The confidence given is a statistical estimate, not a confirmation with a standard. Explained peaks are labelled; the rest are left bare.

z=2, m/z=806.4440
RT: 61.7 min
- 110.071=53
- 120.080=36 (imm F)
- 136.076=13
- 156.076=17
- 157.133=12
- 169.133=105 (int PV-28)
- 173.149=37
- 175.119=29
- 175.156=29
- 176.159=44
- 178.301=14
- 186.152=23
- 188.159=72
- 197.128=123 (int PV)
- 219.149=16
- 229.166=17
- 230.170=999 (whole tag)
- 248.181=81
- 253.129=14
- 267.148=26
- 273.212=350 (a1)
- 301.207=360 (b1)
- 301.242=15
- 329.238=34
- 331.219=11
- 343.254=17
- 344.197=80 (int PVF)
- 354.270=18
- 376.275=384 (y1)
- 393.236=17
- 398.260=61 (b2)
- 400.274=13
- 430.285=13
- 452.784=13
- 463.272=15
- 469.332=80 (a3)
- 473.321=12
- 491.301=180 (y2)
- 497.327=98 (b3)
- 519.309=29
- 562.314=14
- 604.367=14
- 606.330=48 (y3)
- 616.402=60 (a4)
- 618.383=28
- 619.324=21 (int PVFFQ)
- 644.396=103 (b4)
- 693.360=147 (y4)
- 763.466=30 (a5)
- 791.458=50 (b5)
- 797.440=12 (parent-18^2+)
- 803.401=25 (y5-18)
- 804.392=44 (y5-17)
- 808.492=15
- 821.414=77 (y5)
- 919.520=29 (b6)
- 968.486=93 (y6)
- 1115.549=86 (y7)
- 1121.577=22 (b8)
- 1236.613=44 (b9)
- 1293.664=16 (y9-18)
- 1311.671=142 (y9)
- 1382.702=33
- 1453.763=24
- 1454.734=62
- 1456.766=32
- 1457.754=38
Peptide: [TMT6plex]-APVFFQSDDK[TMT6plex]
Estimated probability: 99%
Next best: n/a
Molecular formula: C69[13C]8H116N14[15N]2O21; Monoisotopic mass: 1610.8710 Da; Explained intensity: 80%; Cleavages seen: 9 of 9; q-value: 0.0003; Species: Mus musculus; Precursor neutral mass: 1610.873 Da

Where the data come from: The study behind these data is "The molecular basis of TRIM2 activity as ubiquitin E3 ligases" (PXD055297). The study's record names Homo sapiens and Mus musculus. Digest: trypsin. Fragmentation technique: HCD.